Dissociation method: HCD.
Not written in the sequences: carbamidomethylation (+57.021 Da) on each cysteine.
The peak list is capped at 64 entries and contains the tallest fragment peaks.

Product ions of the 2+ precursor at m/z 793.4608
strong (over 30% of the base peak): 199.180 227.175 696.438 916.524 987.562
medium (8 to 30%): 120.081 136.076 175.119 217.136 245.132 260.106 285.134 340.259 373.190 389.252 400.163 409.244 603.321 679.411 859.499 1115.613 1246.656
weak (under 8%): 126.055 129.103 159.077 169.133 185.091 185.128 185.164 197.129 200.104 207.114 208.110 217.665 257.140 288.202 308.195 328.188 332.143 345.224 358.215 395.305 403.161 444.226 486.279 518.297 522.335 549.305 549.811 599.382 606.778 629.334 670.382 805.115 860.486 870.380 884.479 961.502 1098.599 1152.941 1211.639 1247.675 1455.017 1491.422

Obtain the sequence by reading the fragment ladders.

Precursor m/z = 793.4608, charge = 2+, neutral mass = 1584.907 Da.

y-ion series, C-terminus onward, starting at 19.018 (water plus a proton):
y1 175.119: +156.101 = R
y2 288.202: +113.083 = L/I
y3 389.252: +101.050 = T
y5 599.382: +210.130 = a gap that may be L/I + P (this step gives no order)
y6 696.438: +97.056 = P
y7 859.499: +163.061 = Y
y8 916.524: +57.025 = G
y9 987.562: +71.038 = A
y10 1115.613: +128.051 = Q
y11 1246.656: +131.043 = M
Step from the last y ion to MH+: 339.26 = an unassigned stretch

From a start of one proton (1.007), the b ions read from the N-terminal end:
b2 227.175: +226.168 = tentatively L/I + L/I
b3 340.259: +113.084 = L/I

So far the sequence reads <gap 226.168>LMQAGYP<gap 210.130>TLR, with masses in place of the unread parts. Any L could be I.

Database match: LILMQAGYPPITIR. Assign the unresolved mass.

- LI: calculated 226.168, observed 226.168
- PI: calculated 210.137, observed 210.130
Calculated mass 1584.906 Da; observed 1584.907 Da.

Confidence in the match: 99%
Ion assignments: 136.08 Imm-Y; 175.12 y1; 199.18 a2; 200.10 int. QA; 217.14 int. LM-CO; 227.18 b2; 245.13 int. LM; 260.11 int. MQ; 288.20 y2; 308.20 int. PPI; 340.26 b3; 358.22 int. ILM; 373.19 int. LMQ; 389.25 y3; 409.24 int. PPIT; 444.23 int. LMQA; 549.31 y10-H2O++; 599.38 y5; 679.41 y6-NH3; 696.44 y6; 859.50 y7; 916.52 y8; 987.56 y9; 1098.60 y10-NH3; 1115.61 y10; 1246.66 y11